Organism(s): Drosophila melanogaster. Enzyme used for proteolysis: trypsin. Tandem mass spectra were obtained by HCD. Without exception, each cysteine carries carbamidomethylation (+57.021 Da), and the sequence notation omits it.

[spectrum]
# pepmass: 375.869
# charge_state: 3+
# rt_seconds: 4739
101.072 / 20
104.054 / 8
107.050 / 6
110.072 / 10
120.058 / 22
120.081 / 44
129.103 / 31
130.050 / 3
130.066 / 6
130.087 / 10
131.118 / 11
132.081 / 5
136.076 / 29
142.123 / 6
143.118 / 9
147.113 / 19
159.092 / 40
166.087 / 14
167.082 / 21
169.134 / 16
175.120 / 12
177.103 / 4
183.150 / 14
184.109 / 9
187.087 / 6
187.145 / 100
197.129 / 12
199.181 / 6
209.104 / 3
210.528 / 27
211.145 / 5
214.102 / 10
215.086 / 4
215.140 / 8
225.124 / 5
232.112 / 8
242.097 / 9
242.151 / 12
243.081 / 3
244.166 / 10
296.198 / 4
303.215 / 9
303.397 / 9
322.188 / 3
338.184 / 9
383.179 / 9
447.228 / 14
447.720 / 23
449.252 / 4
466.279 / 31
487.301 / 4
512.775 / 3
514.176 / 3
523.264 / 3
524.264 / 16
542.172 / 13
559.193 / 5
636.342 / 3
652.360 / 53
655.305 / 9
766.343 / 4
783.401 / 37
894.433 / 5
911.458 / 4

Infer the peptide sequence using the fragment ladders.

The 3+ precursor at m/z 375.869 corresponds to a neutral mass of 1124.585 Da.

With water plus a proton (19.018) as the starting point, the y ladder from the C-terminus reads:
y1 147.113: +128.095 = K
y2 303.215: +156.102 = R
y3 466.279: +163.064 = Y
y4 652.360: +186.081 = W
y5 783.401: +131.041 = M
y6 911.458: +128.057 = Q
Step from the final y ion to the whole peptide (MH+): 214.13 = tentatively L/I + T, order unknown

From these steps alone: <gap 214.13>QMWYRK.

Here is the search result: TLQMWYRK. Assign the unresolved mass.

Gap 214.13 -> TL (214.132)
Total: 1124.580 Da calculated, 1124.585 Da from the precursor.

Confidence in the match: confident
Marked peaks:
y1: 147.11
y2: 303.22
y3: 466.28
y4: 652.36
y5: 783.40
y6: 911.46
y7²⁺: 512.78
b2: 215.14
y1-H2O: 129.10
y1-NH3: 130.09
y3-NH3: 449.25
y6-NH3: 894.43
y6-NH3²⁺: 447.72
b2-H2O: 197.13
a2: 187.15
int(LQ): 242.15
imm Q: 101.07
imm M: 104.05
imm Y: 136.08
imm W: 159.09